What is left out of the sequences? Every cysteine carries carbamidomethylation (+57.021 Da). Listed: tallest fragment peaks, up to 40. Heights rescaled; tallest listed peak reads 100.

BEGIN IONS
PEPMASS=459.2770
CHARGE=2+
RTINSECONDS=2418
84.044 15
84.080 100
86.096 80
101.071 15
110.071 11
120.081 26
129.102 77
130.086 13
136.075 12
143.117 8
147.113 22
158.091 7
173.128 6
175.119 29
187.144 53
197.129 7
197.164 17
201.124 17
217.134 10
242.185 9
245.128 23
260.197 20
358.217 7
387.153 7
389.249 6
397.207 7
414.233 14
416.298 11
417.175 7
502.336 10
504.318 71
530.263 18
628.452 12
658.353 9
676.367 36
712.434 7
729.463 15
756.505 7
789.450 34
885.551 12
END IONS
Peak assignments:
84.080,imm. K-NH3
86.096,imm. L/I
120.081,imm. F
129.102,y1-H2O
130.086,y1-NH3
147.113,y1
242.185,b2
260.197,y2
397.207,b4-NH3
414.233,b4
417.175,internal-GDPF
504.318,y4
658.353,b6
676.367,y6
789.450,y7
Peptide candidates:
  KIGDPFLK	confident
PTMs: none | Explained intensity: 61% | From protein: Small ribosomal subunit protein eS1 (RPS3A, A0A125YZM9) | Taxon: Toxoplasma gondii | Stretches of unproven order: G3-D4, P5-F6

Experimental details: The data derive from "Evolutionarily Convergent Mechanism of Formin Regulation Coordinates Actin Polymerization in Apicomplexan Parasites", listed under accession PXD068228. The material is from Toxoplasma gondii ME49. Sample conditions: strain: ME49; extract: in-gel tryptic digest. Proteins were subjected to digestion with trypsin. Instrument used: Orbitrap Eclipse.